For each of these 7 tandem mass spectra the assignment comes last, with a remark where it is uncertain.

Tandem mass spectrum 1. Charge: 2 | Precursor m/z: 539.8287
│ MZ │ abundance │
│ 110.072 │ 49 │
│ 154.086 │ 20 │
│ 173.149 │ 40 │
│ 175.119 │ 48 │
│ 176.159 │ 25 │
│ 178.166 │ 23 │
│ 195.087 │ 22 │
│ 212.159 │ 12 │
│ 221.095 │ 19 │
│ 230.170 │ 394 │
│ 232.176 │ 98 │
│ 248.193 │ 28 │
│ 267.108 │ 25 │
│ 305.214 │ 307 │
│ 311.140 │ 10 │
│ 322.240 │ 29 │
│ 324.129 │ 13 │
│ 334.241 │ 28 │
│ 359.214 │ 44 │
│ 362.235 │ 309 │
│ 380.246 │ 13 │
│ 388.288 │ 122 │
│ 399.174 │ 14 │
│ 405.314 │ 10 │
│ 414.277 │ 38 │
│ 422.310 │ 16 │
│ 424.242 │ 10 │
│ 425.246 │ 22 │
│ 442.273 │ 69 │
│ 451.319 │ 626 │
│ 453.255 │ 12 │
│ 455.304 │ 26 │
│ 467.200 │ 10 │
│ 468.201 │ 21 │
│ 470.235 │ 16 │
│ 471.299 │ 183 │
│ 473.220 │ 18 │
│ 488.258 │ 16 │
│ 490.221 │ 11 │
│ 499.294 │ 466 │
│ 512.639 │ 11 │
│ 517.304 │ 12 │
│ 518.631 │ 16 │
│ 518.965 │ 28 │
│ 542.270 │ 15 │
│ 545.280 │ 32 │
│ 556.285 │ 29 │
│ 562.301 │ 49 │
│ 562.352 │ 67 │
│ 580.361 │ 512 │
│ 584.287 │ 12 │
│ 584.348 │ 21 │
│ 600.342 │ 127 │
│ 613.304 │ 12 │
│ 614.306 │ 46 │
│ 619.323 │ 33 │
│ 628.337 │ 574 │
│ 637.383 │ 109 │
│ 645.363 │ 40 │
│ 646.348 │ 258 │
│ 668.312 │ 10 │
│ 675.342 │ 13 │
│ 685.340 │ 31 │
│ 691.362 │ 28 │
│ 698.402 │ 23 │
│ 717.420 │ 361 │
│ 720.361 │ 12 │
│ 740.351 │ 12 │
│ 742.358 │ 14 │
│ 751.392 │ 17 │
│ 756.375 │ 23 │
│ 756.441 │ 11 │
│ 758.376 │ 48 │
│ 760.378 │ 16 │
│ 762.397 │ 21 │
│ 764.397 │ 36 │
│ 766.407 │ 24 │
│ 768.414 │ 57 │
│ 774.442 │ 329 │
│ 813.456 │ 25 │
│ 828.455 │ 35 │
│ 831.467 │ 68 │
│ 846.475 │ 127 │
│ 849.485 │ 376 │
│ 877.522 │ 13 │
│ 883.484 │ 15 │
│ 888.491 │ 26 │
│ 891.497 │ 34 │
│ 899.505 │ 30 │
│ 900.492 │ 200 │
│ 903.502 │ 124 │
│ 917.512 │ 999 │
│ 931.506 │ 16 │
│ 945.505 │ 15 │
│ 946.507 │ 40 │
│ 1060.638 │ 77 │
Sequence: unidentified
Measured neutral mass: 1077.643 Da

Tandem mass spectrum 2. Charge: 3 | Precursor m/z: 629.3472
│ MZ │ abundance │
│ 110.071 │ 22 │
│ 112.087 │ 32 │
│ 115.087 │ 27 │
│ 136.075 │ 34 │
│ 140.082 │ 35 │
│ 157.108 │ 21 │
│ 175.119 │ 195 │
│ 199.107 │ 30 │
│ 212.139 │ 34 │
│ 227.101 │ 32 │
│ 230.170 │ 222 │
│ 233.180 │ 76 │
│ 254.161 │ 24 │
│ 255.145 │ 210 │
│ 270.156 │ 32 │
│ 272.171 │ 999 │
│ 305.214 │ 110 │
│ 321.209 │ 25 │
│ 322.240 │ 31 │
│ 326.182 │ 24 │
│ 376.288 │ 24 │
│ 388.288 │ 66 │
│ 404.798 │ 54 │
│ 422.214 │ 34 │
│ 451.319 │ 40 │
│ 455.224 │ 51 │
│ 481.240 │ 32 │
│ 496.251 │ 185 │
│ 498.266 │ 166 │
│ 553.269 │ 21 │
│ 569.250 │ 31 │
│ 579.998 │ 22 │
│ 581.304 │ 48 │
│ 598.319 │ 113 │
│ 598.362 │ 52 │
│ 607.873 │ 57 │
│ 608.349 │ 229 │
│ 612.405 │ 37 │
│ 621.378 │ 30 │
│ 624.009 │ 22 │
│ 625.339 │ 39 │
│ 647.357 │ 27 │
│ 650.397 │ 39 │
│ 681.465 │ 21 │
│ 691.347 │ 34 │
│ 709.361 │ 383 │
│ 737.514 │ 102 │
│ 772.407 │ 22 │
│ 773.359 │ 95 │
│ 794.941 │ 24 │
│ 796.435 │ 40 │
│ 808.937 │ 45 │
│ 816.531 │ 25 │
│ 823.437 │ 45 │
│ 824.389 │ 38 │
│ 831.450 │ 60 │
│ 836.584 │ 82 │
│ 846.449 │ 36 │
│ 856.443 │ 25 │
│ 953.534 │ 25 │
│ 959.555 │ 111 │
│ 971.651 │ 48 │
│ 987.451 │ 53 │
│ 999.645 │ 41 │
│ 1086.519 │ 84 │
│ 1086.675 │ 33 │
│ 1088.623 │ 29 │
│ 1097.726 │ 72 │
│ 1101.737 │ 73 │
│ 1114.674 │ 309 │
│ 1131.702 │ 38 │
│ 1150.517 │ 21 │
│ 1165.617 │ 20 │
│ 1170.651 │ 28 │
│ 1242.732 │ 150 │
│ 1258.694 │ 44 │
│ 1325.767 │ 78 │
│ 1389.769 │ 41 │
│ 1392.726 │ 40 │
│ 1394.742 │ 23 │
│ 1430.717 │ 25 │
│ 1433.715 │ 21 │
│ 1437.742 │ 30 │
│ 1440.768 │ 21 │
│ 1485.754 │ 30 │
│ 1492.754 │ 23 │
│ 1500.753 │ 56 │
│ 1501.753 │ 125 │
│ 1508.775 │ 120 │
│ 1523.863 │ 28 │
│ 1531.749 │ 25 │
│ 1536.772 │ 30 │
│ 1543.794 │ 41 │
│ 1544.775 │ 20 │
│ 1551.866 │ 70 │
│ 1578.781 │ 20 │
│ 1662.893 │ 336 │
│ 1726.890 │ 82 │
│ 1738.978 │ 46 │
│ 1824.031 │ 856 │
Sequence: no reliable match
Measured neutral mass: 1885.020 Da

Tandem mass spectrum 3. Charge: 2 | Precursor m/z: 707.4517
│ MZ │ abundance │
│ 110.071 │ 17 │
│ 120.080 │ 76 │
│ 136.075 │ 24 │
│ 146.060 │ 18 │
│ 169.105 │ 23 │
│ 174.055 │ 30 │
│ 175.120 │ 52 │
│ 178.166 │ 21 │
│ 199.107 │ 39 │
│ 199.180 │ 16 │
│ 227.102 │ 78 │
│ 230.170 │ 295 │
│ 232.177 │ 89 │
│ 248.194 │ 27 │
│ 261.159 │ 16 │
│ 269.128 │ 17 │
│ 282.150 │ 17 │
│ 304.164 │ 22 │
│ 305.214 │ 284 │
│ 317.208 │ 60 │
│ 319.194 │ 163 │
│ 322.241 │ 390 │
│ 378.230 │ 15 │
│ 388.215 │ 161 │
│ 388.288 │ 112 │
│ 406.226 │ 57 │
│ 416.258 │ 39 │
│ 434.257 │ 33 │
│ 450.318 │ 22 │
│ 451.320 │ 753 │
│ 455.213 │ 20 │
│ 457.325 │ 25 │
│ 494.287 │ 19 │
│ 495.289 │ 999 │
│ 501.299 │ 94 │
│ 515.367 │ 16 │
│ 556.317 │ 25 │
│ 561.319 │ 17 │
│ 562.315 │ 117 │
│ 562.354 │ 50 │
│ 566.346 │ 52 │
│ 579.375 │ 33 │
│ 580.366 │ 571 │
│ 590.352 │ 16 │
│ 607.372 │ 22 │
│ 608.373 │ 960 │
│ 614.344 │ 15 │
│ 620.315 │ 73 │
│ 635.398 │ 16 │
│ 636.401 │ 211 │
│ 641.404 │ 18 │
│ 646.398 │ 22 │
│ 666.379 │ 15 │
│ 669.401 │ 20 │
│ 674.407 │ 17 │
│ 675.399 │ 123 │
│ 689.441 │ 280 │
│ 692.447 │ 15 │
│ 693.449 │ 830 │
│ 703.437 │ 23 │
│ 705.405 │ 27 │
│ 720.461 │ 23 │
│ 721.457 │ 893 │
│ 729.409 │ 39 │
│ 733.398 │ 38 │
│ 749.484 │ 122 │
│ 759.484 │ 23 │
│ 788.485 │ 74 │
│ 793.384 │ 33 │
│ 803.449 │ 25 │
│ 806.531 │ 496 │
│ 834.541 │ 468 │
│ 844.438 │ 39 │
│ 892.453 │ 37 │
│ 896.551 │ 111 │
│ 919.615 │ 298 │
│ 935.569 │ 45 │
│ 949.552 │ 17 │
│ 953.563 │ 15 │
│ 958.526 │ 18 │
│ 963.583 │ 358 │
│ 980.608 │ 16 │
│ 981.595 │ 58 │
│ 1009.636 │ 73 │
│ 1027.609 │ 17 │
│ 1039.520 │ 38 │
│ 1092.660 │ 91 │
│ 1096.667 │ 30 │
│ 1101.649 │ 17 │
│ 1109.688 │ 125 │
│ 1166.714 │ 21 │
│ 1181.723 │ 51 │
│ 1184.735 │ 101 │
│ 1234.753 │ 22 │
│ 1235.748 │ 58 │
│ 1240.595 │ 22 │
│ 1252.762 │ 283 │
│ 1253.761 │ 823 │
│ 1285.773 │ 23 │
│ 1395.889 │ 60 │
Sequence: unidentified
Measured neutral mass: 1412.889 Da

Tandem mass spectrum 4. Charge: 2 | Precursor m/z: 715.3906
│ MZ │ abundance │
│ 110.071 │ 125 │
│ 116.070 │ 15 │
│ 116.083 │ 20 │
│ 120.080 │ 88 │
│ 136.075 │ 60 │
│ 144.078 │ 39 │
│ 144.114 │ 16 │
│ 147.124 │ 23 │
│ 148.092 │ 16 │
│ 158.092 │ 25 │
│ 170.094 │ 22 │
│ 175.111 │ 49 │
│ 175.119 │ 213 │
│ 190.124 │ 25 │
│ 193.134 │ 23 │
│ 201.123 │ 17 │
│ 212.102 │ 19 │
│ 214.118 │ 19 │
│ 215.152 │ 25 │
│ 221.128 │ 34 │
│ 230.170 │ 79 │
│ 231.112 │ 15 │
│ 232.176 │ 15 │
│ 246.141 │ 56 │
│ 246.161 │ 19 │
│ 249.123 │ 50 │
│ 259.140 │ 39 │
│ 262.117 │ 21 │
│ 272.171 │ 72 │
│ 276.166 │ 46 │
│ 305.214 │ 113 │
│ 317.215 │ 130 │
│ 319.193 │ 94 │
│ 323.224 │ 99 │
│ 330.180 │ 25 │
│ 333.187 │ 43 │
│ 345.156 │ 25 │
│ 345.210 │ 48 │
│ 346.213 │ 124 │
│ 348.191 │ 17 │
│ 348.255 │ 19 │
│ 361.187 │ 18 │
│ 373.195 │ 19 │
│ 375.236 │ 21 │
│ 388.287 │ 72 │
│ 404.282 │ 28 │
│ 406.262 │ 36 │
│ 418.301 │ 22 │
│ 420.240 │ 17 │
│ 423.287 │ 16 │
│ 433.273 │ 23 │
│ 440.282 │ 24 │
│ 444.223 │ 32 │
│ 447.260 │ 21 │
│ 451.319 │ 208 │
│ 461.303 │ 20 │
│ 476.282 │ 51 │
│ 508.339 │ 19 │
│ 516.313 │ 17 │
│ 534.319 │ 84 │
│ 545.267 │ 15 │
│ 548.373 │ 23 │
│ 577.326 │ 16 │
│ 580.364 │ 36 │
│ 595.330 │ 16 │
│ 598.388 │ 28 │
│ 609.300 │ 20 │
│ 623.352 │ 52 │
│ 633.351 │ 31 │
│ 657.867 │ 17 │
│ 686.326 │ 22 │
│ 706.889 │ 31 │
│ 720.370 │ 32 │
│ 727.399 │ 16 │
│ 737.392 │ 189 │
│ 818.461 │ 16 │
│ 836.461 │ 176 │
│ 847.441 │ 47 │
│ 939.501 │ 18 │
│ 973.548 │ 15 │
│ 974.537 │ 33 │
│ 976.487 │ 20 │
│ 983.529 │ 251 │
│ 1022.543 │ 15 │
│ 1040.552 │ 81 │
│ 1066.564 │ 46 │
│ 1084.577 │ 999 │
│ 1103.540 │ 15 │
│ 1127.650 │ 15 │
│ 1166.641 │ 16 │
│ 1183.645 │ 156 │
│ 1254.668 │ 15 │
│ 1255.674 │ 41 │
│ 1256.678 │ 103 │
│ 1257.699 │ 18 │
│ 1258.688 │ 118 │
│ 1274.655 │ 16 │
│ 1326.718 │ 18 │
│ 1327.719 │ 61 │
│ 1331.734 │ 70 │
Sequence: no confident match
Measured neutral mass: 1428.767 Da

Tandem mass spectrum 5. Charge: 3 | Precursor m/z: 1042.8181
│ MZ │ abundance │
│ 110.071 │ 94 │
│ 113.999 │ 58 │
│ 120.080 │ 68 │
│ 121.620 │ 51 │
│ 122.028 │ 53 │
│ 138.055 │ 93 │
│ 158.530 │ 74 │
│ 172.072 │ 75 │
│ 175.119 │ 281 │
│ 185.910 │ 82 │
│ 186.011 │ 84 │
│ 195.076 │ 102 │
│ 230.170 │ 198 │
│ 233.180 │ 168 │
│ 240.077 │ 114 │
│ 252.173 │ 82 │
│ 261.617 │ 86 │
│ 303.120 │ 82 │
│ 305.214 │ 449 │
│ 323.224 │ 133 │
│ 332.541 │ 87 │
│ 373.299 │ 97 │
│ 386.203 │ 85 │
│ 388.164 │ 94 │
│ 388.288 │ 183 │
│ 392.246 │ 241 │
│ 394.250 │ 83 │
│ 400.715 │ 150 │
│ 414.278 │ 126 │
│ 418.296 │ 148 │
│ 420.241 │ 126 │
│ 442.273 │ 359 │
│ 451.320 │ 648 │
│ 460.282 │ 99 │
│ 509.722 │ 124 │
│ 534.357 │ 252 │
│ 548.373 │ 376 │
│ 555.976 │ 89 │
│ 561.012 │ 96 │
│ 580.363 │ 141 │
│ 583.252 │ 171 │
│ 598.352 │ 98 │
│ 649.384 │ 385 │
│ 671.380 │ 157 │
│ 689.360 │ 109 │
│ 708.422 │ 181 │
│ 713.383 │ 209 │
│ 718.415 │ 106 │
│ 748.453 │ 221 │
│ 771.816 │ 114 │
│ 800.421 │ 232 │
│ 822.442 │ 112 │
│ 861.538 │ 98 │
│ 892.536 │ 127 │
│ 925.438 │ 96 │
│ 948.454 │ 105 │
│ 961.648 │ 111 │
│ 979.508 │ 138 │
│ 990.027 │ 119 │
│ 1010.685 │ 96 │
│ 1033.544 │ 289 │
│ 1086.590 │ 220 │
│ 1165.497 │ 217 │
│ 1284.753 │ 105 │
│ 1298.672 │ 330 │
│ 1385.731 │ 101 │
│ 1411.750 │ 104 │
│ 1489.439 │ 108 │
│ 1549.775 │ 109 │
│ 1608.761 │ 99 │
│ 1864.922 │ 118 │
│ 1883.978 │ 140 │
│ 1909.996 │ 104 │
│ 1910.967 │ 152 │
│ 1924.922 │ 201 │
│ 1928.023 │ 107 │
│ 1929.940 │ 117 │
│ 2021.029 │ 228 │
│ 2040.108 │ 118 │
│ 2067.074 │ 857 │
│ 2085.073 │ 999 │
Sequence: none found
Measured neutral mass: 3125.432 Da

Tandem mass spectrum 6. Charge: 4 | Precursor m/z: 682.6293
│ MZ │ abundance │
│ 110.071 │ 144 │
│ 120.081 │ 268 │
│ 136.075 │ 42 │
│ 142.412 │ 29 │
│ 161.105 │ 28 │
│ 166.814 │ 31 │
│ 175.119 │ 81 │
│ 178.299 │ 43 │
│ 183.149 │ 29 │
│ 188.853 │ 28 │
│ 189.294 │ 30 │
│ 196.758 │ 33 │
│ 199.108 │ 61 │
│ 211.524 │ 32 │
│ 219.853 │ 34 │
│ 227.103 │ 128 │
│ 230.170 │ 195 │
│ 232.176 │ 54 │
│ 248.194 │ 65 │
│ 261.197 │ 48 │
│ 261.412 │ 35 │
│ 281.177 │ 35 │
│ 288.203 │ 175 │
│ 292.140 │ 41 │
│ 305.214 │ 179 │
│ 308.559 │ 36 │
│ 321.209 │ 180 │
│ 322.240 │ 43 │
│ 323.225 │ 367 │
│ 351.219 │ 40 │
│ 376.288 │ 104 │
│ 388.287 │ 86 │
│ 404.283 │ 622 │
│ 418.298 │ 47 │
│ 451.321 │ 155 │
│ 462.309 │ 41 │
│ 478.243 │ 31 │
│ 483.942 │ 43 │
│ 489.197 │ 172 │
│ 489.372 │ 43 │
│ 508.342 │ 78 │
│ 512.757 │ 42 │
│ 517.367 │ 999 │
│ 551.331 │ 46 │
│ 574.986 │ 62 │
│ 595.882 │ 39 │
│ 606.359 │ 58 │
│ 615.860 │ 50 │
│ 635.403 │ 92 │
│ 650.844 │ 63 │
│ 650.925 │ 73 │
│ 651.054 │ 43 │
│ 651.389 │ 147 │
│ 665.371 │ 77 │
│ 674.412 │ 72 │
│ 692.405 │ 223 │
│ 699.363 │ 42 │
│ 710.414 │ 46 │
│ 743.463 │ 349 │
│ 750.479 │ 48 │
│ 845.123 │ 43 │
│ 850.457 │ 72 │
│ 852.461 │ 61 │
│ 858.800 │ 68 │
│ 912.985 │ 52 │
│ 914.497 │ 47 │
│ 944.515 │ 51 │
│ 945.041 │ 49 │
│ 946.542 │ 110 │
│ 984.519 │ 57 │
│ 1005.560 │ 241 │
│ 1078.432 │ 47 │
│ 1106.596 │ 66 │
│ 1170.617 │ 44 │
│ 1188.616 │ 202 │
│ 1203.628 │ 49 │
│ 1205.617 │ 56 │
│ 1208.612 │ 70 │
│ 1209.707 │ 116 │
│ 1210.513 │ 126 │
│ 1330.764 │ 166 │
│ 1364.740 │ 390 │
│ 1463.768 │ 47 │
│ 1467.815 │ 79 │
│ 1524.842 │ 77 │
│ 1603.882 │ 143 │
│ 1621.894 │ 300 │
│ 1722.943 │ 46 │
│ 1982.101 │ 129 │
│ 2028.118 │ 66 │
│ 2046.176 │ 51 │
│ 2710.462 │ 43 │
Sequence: unassigned
Measured neutral mass: 2726.488 Da

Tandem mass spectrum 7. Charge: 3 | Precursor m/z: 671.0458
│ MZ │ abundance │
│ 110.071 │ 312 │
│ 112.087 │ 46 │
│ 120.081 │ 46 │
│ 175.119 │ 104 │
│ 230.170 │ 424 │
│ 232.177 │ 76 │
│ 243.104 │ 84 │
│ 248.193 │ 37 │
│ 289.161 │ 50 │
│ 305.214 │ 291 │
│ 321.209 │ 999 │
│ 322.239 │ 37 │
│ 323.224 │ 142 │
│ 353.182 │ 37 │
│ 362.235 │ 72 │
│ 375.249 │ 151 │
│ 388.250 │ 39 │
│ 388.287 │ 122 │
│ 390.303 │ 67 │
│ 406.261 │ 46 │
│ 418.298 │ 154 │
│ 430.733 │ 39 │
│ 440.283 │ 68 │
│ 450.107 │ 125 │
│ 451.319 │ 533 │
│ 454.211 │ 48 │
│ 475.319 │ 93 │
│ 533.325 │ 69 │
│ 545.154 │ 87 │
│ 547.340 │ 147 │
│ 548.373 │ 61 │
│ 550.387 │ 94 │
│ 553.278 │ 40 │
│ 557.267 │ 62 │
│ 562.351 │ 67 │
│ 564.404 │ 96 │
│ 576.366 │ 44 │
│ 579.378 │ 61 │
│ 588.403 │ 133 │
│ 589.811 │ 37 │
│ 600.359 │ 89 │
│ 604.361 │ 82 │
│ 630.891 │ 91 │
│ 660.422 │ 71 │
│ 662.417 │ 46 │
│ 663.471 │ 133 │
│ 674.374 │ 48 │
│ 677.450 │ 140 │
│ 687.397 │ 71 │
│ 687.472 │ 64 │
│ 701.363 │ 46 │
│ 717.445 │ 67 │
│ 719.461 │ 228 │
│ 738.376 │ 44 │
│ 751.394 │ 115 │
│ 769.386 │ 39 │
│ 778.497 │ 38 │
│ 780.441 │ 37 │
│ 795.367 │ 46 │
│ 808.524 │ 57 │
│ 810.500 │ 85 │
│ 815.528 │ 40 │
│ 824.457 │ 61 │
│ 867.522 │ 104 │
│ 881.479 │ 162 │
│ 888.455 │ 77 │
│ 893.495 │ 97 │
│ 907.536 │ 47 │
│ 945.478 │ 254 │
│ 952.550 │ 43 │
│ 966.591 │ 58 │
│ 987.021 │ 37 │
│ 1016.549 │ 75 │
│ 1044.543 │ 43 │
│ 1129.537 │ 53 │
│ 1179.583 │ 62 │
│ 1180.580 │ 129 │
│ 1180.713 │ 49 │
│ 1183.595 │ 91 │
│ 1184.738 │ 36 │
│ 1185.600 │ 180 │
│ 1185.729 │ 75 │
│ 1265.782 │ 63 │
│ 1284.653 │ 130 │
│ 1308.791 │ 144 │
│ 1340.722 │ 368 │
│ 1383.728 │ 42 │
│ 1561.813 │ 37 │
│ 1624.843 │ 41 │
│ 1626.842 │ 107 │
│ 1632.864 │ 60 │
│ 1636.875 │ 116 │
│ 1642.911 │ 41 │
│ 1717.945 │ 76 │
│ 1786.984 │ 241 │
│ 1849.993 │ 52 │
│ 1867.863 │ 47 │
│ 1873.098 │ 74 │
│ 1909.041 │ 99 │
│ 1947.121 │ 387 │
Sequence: (tmtpro)-IDAM(ox)HGVVGPYVK(tmtpro) as its M+1 isotope - 90%
Measured neutral mass: 2010.116 Da (M+1 peak)
Residues the ladder does not order: P10-Y11
Annotation:
Imm-H: 110.071
tag ion: 305.214
a1: 390.303
b1: 418.298
y1: 451.319
b2: 533.325
y2: 550.387
a3: 576.366
b3: 604.361
b4-CH4SO: 687.397
b4: 751.394
y4: 810.500
b5-CH4SO: 824.457
y5: 867.522
b6-CH4SO: 881.479
b5: 888.455
b6: 945.478
y6: 966.591
a7: 1016.549
b7: 1044.543

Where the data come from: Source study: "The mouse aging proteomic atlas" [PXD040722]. The biological source of the sample is Mus musculus. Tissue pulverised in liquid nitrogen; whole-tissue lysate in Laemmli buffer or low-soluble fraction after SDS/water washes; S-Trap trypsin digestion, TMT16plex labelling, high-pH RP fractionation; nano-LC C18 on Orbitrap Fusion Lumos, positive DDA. The proteins were cleaved with trypsin. Source instrument: Orbitrap Fusion Lumos.